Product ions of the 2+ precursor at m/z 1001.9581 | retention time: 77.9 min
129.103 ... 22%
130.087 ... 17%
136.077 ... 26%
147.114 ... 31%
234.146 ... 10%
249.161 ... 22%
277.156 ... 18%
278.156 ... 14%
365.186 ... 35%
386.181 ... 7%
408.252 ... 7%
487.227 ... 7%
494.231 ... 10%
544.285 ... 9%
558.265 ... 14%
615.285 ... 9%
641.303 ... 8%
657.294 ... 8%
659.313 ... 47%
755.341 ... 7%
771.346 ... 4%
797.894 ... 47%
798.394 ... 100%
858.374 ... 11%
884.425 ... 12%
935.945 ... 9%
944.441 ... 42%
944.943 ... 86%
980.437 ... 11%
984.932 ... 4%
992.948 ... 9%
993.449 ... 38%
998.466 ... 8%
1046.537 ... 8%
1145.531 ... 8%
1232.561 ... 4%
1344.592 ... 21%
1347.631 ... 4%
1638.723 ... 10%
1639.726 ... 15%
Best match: DNRTATPQNFSNYESMK
Certainty: 0.99
Monoisotopic mass: 2001.8851 Da | Backbone bonds with an ion: 14 of 16 | Protein: Acyl-coenzyme A synthetase ACSM3, mitochondrial (ACSM3, Q53FZ2) | Organism: Homo sapiens | Observed mass: 2001.902 Da | Stretches of unproven order: N2-R3, P7-Q8
Annotation: 129.103 y1-H2O; 130.087 y1-NH3; 136.077 Y immonium; 147.114 y1; 278.156 y2; 365.186 y3; 386.181 b3; 487.227 b4; 494.231 y4; 558.265 b5; 641.303 b6-H2O; 657.294 y5; 659.313 b6; 755.341 b13^2+; 771.346 y6; 858.374 y7; 884.425 b8; 944.441 y16^2+; 944.943 y16^2+ 13C; 992.948 parent-H2O^2+; 993.449 parent-NH3^2+; 998.466 b9; 1145.531 b10; 1232.561 b11; 1344.592 y11; 1638.723 b14; 1639.726 b14 13C

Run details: Sample: Homo sapiens. The sample: method: Q Exactive, LC-MS/MS. Digested with trypsin. Fragmentation type: HCD.